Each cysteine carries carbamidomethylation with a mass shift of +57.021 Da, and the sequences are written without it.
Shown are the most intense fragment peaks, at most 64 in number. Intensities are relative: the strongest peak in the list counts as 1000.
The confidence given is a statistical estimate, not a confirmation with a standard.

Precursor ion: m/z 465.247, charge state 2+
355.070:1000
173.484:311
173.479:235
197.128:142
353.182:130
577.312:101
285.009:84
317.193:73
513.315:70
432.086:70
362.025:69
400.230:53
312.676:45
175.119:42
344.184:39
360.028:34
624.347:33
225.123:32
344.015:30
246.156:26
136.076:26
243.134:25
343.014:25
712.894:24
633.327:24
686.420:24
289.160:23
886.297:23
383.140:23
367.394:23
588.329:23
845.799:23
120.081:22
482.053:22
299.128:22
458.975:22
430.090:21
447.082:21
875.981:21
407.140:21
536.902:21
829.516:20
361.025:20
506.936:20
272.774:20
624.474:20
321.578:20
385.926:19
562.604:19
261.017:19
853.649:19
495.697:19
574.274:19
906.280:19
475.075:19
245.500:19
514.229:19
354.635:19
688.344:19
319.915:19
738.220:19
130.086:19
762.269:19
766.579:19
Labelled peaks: y1 175.119, y2 246.156, y3 317.193, y5 577.312, y5^2+ 289.160, b2 225.123, b3 353.182, y4-CH4SO 400.230, y5-CH4SO 513.315, y6-NH3 688.344, a2 197.128
Proposed peptide: [Gln->pyro-Glu]-QLQLM[Oxidation]AAR
Match confidence: confident
Close rivals: none
Monoisotopic mass: 928.4800 Da; Share of listed intensity explained: 20%; Backbone bonds with an ion: 5 of 7; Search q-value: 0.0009; Taxon: Chlamydomonas reinhardtii

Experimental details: Organism: Chlamydomonas reinhardtii. Sample details: material: soluble secretome of mating gametes; extract: SDS-PAGE gel slice, tryptic digest. Proteins were subjected to digestion with trypsin. Acquired on Orbitrap Fusion with HCD.